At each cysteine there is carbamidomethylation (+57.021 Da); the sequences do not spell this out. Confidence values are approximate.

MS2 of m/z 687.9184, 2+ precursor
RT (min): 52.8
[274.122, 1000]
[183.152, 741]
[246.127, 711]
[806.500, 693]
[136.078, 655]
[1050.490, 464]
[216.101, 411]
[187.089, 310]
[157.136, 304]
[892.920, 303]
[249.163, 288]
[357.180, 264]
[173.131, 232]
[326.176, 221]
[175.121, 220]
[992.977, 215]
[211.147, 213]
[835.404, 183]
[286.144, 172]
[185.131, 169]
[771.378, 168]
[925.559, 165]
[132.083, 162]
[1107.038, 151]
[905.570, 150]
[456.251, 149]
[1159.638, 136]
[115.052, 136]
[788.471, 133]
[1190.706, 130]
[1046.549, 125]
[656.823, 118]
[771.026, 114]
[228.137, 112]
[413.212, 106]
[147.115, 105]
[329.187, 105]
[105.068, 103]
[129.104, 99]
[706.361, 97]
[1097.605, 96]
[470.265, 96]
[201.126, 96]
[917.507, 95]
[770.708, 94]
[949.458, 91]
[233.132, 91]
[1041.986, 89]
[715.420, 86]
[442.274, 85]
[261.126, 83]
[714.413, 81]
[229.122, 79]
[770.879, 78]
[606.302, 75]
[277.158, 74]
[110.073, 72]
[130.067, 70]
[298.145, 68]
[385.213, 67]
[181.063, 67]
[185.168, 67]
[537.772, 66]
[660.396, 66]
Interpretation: AIGDIVPGLALAHK
Confidence: 70%
Other contenders: anything else (30%)
Ions assigned: 110.073 (imm(H)), 129.104 (y1-H2O), 147.115 (y1), 157.136 (a2), 185.131 (b2), 329.187 (a4), 357.180 (b4), 442.274 (a5), 470.265 (b5), 806.500 (y8), 905.570 (y9), 1190.706 (y12)

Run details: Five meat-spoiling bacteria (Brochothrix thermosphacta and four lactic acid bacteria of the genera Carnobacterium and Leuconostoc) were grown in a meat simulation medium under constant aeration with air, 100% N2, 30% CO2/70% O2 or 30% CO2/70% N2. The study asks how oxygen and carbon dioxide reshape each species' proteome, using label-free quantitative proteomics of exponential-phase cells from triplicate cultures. Digestion was done with trypsin. Tandem mass spectra were obtained on Q Exactive HF-X by means of HCD fragmentation.